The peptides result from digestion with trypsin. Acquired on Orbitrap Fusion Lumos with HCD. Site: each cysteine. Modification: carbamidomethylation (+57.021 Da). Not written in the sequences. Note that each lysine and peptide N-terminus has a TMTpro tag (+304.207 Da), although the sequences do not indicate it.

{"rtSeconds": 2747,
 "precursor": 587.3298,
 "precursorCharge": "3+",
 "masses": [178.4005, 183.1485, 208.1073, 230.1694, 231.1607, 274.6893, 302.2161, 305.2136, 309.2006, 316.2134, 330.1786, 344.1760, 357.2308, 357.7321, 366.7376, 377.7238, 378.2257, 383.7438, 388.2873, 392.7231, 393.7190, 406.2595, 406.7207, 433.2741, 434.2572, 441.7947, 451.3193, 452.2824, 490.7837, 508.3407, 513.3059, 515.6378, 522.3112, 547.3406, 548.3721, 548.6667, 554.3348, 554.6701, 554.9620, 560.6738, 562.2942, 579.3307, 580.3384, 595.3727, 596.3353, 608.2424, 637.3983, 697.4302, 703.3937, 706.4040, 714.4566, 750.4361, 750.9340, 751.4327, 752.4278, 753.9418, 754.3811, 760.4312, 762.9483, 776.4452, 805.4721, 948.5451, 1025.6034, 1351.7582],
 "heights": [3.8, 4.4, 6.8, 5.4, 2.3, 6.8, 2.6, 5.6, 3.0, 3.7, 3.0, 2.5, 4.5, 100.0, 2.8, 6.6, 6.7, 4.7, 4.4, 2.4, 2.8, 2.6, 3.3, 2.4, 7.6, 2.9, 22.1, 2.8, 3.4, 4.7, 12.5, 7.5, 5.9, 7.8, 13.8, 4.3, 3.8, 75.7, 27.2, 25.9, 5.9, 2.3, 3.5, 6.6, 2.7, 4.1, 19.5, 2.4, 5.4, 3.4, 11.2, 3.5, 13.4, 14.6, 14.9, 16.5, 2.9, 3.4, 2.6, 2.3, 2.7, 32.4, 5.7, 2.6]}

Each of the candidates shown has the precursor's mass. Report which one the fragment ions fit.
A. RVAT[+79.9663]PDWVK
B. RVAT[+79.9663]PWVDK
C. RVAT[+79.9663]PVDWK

Choice C, RVAT[+79.9663]PVDWK. Matched ions (b and y): 5 for A, 5 for B and 8 for C.

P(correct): 0.99
Identified fragments: 231.1607 -> b1^2 | 305.2136 -> tag ion | 316.2134 -> b3^2 | 357.7321 -> b4-H3PO4^2 | 406.2595 -> b5-H3PO4^2 | 406.7207 -> b4^2 | 451.3193 -> y1 | 513.3059 -> b7-H3PO4^2 | 554.6701 -> precursor-H3PO4^3 | 562.2942 -> b7^2 | 637.3983 -> y2 | 714.4566 -> b4-H3PO4 | 752.4278 -> y3 | 948.5451 -> y5 | 1025.6034 -> b7-H3PO4